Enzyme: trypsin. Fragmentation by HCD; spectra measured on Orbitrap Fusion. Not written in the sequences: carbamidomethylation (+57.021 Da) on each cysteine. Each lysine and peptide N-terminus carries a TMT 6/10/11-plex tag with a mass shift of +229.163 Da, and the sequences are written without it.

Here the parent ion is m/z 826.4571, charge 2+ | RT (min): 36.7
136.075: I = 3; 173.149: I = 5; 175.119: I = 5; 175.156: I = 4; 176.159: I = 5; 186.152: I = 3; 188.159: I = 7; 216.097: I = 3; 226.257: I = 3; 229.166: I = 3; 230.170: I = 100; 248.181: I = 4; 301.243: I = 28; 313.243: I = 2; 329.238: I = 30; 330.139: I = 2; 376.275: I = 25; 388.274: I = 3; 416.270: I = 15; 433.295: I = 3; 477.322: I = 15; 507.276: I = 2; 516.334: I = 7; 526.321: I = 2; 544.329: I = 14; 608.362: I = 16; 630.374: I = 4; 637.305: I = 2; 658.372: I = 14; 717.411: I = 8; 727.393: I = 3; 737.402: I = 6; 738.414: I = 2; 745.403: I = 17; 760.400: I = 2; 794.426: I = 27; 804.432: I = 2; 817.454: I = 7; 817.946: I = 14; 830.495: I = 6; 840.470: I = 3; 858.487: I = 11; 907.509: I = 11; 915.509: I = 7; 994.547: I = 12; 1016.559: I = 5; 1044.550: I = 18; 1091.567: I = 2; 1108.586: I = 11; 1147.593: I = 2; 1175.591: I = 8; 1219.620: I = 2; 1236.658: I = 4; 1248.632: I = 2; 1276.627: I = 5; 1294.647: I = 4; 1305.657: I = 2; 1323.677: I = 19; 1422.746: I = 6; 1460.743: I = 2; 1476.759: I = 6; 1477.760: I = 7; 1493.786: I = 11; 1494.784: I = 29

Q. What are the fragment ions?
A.
* 230.17 = tag ion
* 329.24 = b1
* 301.24 = a1
* 794.43 = y5
* 376.28 = y1
* 1323.68 = y10
* 1044.55 = b8
* 745.40 = b5
* 608.36 = y3
* 416.27 = b2
* 477.32 = y2
* 817.95 = p-NH3++
* 658.37 = b4
* 544.33 = b3
* 994.55 = y7
* 858.49 = b6
* 907.51 = y6
* 1108.59 = y8
* 1175.59 = b9
* 717.41 = a5
* 915.51 = b7
* 817.45 = p-H2O++
* 516.33 = a3
* 830.50 = a6
* 737.40 = y4
* 1276.63 = b10
* 1016.56 = a8
* 630.37 = a4
* 216.10 = internal SQ
* 840.47 = b6-H2O
* 388.27 = a2
* 727.39 = b5-H2O
* 1091.57 = y8-NH3
* 1305.66 = y10-H2O
* 1219.62 = y9-NH3
* 526.32 = b3-H2O
* 1147.59 = a9
* 330.14 = internal SQN

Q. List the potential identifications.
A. VSQNSLGEMTK, 0.99

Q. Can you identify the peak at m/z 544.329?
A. At m/z 544.329 the ion is b3, which denotes the first 3 residues (VSQ), charge 1+.

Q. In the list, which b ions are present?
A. b1, b2, b3, b4, b5, b6, b7, b8, b9 and b10.

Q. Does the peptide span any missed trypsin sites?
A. Zero missed sites.

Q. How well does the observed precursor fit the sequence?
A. m/z calculated: 826.4581. Resulting error: -1.2 ppm.